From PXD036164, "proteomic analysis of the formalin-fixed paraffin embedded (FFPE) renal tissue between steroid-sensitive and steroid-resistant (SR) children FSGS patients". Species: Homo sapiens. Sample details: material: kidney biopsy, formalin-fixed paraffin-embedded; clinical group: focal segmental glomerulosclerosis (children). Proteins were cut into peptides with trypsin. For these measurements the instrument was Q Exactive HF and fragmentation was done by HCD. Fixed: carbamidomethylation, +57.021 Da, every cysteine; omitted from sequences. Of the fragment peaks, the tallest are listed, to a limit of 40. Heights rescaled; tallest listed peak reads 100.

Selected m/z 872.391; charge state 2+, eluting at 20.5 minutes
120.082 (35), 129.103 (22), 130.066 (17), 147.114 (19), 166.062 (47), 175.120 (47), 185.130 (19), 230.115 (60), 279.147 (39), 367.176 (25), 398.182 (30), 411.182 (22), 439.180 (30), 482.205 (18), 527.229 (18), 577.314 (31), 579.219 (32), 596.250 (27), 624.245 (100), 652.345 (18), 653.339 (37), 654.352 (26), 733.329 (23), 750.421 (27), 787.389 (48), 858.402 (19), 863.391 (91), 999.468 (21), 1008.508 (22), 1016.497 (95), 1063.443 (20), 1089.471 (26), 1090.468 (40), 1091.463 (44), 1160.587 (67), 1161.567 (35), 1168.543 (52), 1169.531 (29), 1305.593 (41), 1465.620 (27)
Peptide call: (fo)-HLCHCEEGYILER - 0.80
Peak identities: 166.062 (b1), 175.120 (y1), 279.147 (b2), 411.182 (a3), 439.180 (b3), 733.329 (y11²⁺), 750.421 (y6), 863.391 (precursor-H2O²⁺), 1008.508 (y8), 1168.543 (y9), 1305.593 (y10), 1465.620 (y11)